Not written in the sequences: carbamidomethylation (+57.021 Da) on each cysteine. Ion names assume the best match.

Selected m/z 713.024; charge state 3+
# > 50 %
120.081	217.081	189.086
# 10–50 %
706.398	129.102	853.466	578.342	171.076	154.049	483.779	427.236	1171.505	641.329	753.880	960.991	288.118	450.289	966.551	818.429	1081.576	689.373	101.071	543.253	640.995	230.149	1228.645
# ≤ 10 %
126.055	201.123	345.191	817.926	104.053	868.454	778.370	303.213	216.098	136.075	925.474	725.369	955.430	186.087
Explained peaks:
101.071: Imm-Q
104.053: Imm-M
120.081: Imm-F
129.102: y1-H2O
186.087: int. AN
189.086: a2
216.098: int. NT
217.081: b2
230.149: int. TK
288.118: b3
303.213: y2
345.191: y5-NH3 2+
427.236: y6 2+
483.779: y7 2+
578.342: y4
640.995: y15 3+
641.329: y15 3+ isotope
689.373: y5-NH3
706.398: y5
753.880: y11 2+
778.370: b7
817.926: y12 2+
818.429: y12 2+ isotope
853.466: y6
868.454: y13 2+
925.474: y14 2+
960.991: y15 2+
966.551: y7
1081.576: y8
1171.505: b10
1228.645: y9
Interpretation: SEANTKFMFDLFQQFRK [confident]
Modifications: none
Bond coverage: 13 of 16
Stretches of unproven order: S1-E2, Q14-F15, R16-K17

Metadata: Material from Homo sapiens was analysed. Dissociation method: HCD.